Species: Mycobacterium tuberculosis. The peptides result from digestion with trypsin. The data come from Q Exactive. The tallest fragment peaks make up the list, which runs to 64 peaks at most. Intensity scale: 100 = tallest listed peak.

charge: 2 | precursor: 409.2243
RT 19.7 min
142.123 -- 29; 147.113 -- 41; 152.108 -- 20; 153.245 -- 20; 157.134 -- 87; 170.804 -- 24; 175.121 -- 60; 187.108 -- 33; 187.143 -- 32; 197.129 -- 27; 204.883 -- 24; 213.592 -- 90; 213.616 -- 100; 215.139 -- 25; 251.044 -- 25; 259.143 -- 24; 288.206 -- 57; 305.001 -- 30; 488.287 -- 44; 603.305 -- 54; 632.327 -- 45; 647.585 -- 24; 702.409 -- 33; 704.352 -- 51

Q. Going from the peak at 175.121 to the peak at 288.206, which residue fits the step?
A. Spacing 113.085 -> leucine or isoleucine (L/I), residue mass 113.084.

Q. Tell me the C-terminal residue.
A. Arginine, R.

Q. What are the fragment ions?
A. y1 175.121, y2 288.206, y4 488.287, y5 603.305, y6 704.352, b2 215.139, b2-H2O 197.129, a2 187.143

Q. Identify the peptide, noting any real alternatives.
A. LTDAELR
Conf.: 0.99
Close rivals: none in contention

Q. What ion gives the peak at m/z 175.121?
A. The peak at m/z 175.121 belongs to y1, i.e. the last residue (R), charge 1+.

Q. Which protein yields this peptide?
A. Putative cytochrome P450 135A1 (cyp135A1, P9WPN1), residues 247 to 253; it is shared, with other genes numbering 1.

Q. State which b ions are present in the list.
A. b2.

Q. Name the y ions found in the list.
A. y1, y2, y4, y5 and y6.